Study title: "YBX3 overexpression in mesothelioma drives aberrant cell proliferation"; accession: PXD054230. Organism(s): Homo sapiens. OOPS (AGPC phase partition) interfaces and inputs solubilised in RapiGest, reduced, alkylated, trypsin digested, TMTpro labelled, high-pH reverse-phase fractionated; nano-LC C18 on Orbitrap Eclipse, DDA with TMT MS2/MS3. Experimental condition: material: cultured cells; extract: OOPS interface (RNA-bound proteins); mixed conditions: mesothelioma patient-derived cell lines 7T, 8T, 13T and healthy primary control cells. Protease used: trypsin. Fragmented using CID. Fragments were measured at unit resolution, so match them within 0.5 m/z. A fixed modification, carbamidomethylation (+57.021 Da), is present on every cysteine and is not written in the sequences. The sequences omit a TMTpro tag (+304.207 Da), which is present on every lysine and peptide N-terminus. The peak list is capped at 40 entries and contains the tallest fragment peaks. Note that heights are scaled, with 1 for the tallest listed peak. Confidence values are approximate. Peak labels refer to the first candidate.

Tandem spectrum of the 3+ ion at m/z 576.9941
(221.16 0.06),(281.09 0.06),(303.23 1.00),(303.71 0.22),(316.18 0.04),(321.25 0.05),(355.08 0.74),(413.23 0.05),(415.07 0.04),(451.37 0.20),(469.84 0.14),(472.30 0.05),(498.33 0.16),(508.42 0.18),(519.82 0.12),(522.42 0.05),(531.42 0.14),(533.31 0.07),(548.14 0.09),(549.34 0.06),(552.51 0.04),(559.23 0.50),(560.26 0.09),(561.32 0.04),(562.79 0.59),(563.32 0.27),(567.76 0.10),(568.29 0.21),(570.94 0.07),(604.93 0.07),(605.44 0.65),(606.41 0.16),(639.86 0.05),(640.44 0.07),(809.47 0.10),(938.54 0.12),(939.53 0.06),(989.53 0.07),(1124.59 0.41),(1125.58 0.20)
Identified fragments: y1 +K (451.37) | y2 +G (508.42) | y3 +P (605.44) | y3++ (303.23) | b4 (809.47) | b5 +E (938.54) | b5++ (469.84) | b6++ +G (498.33) | b7 +E (1124.59) | b7++ (562.79) | b9++ +PG (639.86) | y3 iso1 (606.41) | b5 iso1 (939.53) | b7 iso1 (1125.58)
Peptide: DYILEGEPGK [0.99]
Mods: only the fixed ones
Chemical formula: C66[13C]14H127N13[15N]4O24
Theoretical neutral mass: 1727.9591 Da
Mass error: +0.8 ppm
Matched intensity: 54%
Bonds covered: 6 of 9
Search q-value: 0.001
Neutral mass: 1727.960 Da